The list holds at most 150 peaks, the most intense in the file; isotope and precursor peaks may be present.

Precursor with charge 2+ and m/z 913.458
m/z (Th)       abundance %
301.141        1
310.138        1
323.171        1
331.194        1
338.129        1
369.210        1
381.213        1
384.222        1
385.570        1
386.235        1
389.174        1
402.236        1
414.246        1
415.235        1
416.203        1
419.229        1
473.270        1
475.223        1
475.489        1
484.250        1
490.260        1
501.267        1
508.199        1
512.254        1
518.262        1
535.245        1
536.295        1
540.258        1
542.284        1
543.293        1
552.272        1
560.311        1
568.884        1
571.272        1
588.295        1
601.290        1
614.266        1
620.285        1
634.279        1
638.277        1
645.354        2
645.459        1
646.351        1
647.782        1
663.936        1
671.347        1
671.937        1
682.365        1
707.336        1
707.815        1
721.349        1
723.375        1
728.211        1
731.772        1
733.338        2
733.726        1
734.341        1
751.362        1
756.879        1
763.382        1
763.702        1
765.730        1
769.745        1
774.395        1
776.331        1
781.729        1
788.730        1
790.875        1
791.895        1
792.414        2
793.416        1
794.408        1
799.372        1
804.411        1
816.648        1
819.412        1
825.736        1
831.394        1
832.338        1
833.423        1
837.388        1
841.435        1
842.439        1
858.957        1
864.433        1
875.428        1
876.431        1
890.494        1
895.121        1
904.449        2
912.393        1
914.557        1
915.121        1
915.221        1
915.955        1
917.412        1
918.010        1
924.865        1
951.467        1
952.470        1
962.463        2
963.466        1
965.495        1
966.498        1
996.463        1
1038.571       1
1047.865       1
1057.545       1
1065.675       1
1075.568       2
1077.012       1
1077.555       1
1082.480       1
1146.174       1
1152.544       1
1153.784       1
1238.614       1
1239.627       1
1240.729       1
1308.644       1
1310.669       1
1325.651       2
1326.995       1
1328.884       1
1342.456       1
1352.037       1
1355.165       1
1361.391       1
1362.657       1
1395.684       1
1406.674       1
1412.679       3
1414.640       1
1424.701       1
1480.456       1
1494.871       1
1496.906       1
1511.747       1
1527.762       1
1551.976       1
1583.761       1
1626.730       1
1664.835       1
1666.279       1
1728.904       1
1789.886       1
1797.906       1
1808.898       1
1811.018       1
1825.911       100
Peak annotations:
y3+ +SPK	331.194
y4+ +A	402.236
y6+ +KD	645.354
y7+ +E	774.395
y8+ +T	875.428
y9+ +S	962.463
y10+ +L	1075.568
y11+ +Y	1238.614
y12+ +S	1325.651
y13+ +S	1412.679
y14++ +L	763.382
y16++ +VG	841.435
b6+	501.267
b7+ +S	588.295
b8+ +Y	751.362
b9+ +L	864.433
b10+ +S	951.467
b14+	1424.701
b16++ +AS	791.895
y4-H2O+	384.222
y10-H2O+	1057.545
y12-NH3+	1308.644
y13-NH3+	1395.684
y16-NH3+	1664.835
b8-H2O+	733.338
b14-H2O+	1406.674
b17-H2O++	831.394
a6+	473.270
precursor-H2O++	904.449
precursor+	1825.911
b8-H2O+ isotope	734.341
y8+ isotope	876.431
b10+ isotope	952.470
y9+ isotope	963.466
y11+ isotope	1239.627
Interpretation: SGVGLSSYLSTEKDASPK
Est. probability: 0.90
Modified residues: none
Formula: C78H128N20O30
Calculated monoisotopic mass: 1824.9105 Da
Backbone bonds with an ion: 13 of 17
Source protein: Specifically androgen-regulated gene protein (SARG, Q9BW04)
Location: 487-504
Measured neutral mass: 1824.901 Da
Stretches of unproven order: S1-G2, V3-G4, K13-D14, P17-K18

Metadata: The sample under study is from Homo sapiens. Experimental condition: material: esophageal biopsy. Proteins were cut into peptides with trypsin. Instrument: timsTOF Pro 2.